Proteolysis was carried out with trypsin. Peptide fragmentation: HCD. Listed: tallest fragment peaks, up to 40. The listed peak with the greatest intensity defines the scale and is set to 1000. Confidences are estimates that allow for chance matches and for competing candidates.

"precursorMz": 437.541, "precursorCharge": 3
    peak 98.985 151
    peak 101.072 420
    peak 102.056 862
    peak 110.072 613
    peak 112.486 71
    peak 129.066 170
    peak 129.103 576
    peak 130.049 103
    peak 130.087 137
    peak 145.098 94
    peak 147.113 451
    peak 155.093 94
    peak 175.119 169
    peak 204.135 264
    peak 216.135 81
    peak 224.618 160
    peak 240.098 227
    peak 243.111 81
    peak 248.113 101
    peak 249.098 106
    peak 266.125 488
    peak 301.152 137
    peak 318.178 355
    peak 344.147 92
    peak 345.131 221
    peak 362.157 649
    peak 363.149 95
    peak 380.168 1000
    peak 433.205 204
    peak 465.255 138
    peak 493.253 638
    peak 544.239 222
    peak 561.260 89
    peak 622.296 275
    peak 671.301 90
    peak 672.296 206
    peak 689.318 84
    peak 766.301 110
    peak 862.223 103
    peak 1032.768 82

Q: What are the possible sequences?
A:
1. HQNLEQQDNGK	99%

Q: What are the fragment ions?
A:
147.113,y1+
204.135,y2+
318.178,y3+
433.205,y4+
561.260,y5+
689.318,y6+
266.125,b2+
380.168,b3+
493.253,b4+
622.296,b5+
129.103,y1-H2O+
130.087,y1-NH3+
301.152,y3-NH3+
544.239,y5-NH3+
672.296,y6-NH3+
248.113,b2-H2O+
249.098,b2-NH3+
362.157,b3-H2O+
465.255,a4+
243.111,internal QN
101.072,imm. Q
102.056,imm. E
110.072,imm. H